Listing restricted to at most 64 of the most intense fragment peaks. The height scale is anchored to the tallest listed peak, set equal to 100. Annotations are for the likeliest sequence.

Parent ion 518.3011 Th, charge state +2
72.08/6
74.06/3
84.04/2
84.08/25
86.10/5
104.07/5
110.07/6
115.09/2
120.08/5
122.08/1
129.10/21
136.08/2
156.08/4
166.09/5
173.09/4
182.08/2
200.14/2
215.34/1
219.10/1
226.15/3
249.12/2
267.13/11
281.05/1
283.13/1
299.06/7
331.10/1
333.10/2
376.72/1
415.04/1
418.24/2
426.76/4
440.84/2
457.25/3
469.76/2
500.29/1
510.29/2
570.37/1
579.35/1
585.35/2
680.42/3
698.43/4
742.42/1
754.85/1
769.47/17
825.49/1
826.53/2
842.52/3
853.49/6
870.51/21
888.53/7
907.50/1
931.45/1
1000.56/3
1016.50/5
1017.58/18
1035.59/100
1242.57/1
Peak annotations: 74.06 Imm-T | 84.08 Imm-K-NH3 | 86.10 Imm-L/I | 120.08 Imm-F | 166.09 y1 | 249.12 y2-H2O | 267.13 y2 | 376.72 b7-NH3++ | 426.76 b8-H2O++ | 457.25 b4 | 579.35 y5 | 585.35 b5 | 680.42 b6-H2O | 698.43 b6 | 769.47 b7 | 842.52 a8 | 853.49 b8-NH3 | 870.51 b8 | 907.50 y8 | 1035.59 p
Suggested sequence: KGRDKLATF
Posterior probability: 99%
Alternative assignments: none in contention
PTMs: none
Explained intensity: 63%
Backbone bonds with an ion: 6 of 8
Measured neutral mass: 1034.588 Da
Order taken from the database: G2-D4

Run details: Species in the dataset: Homo sapiens and Human immunodeficiency virus 1. Experimental condition: strain: CD4.221-C*12:02; material: B lymphoblastoid cells; treatment: HIV-1 NL4-3 PolV472A infection; genotype: virus Pol V472A mutant; time: 3 days post infection; extract: HLA class I peptides (W6/32 immunoprecipitation); fraction: odd fraction pool. Note that the peptides were measured with no protease digestion. The instrument in this experiment was Q Exactive HF.